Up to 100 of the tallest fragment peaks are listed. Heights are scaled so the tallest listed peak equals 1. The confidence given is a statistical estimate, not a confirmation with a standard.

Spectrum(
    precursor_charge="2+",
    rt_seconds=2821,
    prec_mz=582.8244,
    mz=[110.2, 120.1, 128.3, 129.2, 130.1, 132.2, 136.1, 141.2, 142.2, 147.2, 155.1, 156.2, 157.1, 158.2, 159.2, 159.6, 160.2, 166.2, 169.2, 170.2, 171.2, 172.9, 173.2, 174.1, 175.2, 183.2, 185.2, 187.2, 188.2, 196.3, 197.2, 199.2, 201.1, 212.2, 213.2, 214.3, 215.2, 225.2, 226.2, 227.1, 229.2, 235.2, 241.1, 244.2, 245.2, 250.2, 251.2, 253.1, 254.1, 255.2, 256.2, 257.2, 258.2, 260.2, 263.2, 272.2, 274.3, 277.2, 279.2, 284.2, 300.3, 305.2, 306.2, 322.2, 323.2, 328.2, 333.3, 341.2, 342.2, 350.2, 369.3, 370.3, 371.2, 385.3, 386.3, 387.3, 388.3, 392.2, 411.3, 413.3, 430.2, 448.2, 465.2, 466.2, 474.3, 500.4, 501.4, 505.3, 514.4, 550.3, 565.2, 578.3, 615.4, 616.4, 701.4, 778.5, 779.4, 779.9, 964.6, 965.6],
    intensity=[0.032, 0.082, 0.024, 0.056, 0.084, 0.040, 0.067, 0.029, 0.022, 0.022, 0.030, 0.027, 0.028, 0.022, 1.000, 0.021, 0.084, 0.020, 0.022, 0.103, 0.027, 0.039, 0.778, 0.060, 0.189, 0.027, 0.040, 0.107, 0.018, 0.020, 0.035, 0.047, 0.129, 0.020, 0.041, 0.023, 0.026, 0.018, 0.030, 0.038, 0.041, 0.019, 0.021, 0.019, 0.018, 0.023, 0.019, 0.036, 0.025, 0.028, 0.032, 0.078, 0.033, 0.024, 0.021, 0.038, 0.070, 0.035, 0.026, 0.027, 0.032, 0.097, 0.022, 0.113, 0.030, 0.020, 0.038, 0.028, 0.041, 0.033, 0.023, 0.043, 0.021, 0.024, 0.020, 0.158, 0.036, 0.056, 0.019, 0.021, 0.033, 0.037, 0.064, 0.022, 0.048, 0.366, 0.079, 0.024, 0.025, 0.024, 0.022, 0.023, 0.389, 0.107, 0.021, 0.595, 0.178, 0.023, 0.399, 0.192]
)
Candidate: SLWYDIIVR, probability 99%
PTMs: none | Chemical formula: C56H85N13O14 | Calculated mass: 1163.6339 Da | Error: +0.3 ppm | Share of listed intensity explained: 63% | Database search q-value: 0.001 | From protein: Laminin subunit beta-2 (LOC726736, A0A7M7H5U2) | Organism: Apis mellifera | Precursor neutral mass: 1163.634 Da | Order taken from the database: S1-L2
Matched peaks:
ion	m/z
imm(W)	159.2
a2	173.2
y6	778.5
y7	964.6
y5	615.4
y4	500.4
y7 13C	965.6
y1	175.2
y6 13C	779.4
b3 or y3	387.3
b2	201.1
y5 13C	616.4
y4 13C	501.4
y2-NH3	257.2
y2	274.3
imm(Y)	136.1
y1-H2O	157.1
b2-H2O	183.2
b4	550.3

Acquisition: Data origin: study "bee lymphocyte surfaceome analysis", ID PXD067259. The biological material was derived from Apis mellifera. Hemolymph hemocytes pelleted, washed with EDTA-DPBS or EDTA-ABC, cell-surface shaving with trypsin 1 h at 37°C, supernatant further digested 16 h, Omix tip cleanup; nano LC (uPAC column) on Orbitrap Exploris 240, 60 min DDA shotgun. Sample conditions: material: hemocytes; extract: cell-surface tryptic shaving peptides. Digestion of the proteins employed trypsin. The measurements used Orbitrap Exploris 240 as the mass spectrometer and HCD for fragmentation. Fragment m/z values are accurate only to about 0.5.